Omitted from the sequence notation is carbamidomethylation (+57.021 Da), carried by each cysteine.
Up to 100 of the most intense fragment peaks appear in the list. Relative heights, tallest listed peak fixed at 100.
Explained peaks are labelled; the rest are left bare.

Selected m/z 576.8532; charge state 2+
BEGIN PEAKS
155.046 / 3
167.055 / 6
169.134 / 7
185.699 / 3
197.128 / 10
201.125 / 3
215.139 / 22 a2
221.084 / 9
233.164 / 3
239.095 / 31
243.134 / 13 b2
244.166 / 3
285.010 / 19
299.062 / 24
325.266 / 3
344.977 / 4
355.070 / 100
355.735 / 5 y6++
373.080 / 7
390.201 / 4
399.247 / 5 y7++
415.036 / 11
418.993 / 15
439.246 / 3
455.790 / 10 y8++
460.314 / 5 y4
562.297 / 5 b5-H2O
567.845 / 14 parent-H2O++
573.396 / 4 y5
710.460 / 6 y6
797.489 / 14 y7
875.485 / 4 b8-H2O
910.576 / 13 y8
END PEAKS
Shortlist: {"ELLSHLLSIK": "99%"}
PTMs: none
Elemental formula: C53H93N13O15
Precursor error: +0.4 ppm
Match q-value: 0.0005
Protein match: UDP-N-acetylmuramoyl-tripeptide--D-alanyl-D-alanine ligase (murF, O67002)
Location: 118-127
Taxon: Aquifex aeolicus
Observed mass: 1151.692 Da
Order not shown by the fragments: E1-L2, L7-K10

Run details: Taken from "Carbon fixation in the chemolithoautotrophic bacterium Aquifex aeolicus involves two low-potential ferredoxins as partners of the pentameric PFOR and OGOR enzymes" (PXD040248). The sample was obtained from Aquifex aeolicus. Sample details: strain: VF5; material: cells; medium: SME mineral medium with H2/CO2 and thiosulfate; time: late exponential phase; extract: soluble fraction. The digest was prepared with trypsin. Data were collected with HCD fragmentation on Q Exactive.